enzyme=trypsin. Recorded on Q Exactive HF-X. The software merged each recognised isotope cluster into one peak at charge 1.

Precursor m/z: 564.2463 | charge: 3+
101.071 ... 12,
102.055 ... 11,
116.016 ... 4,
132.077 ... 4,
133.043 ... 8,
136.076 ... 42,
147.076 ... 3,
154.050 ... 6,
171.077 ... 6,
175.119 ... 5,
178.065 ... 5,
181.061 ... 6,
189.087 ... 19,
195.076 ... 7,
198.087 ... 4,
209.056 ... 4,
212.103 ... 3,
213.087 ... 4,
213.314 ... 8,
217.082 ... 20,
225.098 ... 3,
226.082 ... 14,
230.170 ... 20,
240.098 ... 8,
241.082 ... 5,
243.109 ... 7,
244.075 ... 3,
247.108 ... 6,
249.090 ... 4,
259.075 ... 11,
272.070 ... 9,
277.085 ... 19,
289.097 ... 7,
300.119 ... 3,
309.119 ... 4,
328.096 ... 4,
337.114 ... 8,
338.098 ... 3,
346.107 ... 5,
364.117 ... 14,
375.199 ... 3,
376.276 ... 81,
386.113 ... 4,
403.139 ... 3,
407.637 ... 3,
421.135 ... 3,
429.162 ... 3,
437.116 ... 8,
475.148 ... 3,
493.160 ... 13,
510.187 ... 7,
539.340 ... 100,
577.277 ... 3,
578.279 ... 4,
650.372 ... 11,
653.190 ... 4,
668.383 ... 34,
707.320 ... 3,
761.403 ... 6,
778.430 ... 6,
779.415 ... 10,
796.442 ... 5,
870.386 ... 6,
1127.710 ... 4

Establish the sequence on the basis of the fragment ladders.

The precursor, m/z 564.2463 with charge state 3+, has neutral mass 1689.717 Da.

y ions: C-terminus first, starting mass water plus a proton (19.018):
y1 376.276: +357.258 = K(+229.16)
y2 539.340: +163.064 = Y
y3 668.383: +129.043 = E
y4 796.442: +128.059 = Q
How far from the last y ion to MH+? 894.28 = an unread stretch

b ions in order from the N-terminus, measured from a proton (1.007):
b2 217.082: +216.075 = maybe D + T, or E + S; order not shown
b3 364.117: +147.035 = M(+15.99)
b4 493.160: +129.043 = E
b5 653.190: +160.030 = C(+57.02)

Joining the ladders at b 653.190 and y 796.442: 242.10 = maybe N + Q; order not shown

What the steps support is [gap 216.075]M(ox)EC(cam)[gap 242.10]QEYK(tmt); they leave the rest open.

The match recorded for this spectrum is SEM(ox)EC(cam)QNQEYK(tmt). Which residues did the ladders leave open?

216.075: SE, 216.075 by calculation
242.10: QN, 242.102 by calculation
Total: 1689.718 Da calculated, 1689.717 Da from the precursor.

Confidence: secure
Peak assignments:
101.071	immonium Q
102.055	immonium E
133.043	immonium C(cam)
136.076	immonium Y
189.087	a2
217.082	b2
230.170	intact tag
243.109	int(QN)
249.090	int(EM(ox)-CO)
259.075	int(EM(ox)-H2O)
277.085	int(EM(ox))
289.097	int(C(cam)Q)
300.119	b3-CH4SO
346.107	b3-H2O
364.117	b3
376.276	y1
403.139	int(C(cam)QN)
429.162	b4-CH4SO
437.116	int(M(ox)EC(cam))
475.148	b4-H2O
493.160	b4
539.340	y2
650.372	y3-H2O
653.190	b5
668.383	y3
778.430	y4-H2O
779.415	y4-NH3
796.442	y4